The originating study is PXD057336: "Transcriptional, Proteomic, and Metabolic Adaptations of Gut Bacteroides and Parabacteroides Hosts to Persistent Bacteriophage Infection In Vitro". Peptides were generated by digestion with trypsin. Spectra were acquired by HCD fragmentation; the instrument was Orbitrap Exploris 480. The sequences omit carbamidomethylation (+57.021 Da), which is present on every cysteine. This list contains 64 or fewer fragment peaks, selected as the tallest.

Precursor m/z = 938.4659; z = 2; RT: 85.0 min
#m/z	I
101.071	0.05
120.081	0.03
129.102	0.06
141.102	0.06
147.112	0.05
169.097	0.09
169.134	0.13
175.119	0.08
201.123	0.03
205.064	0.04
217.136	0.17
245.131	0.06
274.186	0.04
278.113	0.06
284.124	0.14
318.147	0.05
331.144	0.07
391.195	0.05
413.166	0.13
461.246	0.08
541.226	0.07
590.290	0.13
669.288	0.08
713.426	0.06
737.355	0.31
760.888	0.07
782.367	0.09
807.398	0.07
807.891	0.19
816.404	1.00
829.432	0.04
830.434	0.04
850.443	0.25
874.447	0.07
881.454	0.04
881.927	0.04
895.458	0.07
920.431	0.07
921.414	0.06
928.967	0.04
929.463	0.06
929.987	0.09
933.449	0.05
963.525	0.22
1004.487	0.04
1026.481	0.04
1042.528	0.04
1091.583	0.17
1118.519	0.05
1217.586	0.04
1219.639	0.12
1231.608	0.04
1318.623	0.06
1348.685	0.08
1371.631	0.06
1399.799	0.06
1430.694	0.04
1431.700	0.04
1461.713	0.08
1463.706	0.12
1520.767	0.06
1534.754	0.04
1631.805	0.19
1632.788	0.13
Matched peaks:
816.404	y14(2+)
737.355	y6
850.443	y7
963.525	y8
807.891	y14-NH3(2+)
1631.805	y14
1091.583	y9
217.136	a2
284.124	internal PAD
413.166	internal PADE
590.290	y5
1463.706	y12
1219.639	y10
169.097	internal PA
669.288	internal PADEQQ
461.246	y4
175.119	y1
1348.685	y11
541.226	internal PADEQ
807.398	y14-H2O(2+)
245.131	b2
141.102	internal PA-CO
929.463	prec-H2O(2+)
101.071	imm(Q)
881.927	y15(2+)
1534.754	y13
1026.481	b9
120.081	imm(F)
Hits:
1) LMPADEQQLLFENTAR: 0.99
Error: -1.3 ppm
Intensity explained: 66%
Further peaks fit a co-eluting peptide: GM[+15.9949]LVTELNAGQMVEDVR (2+), giving b2 205.064, y2 274.186, b3 318.147, y8 933.449, y9 1004.487, y10 1118.519, y11 1231.608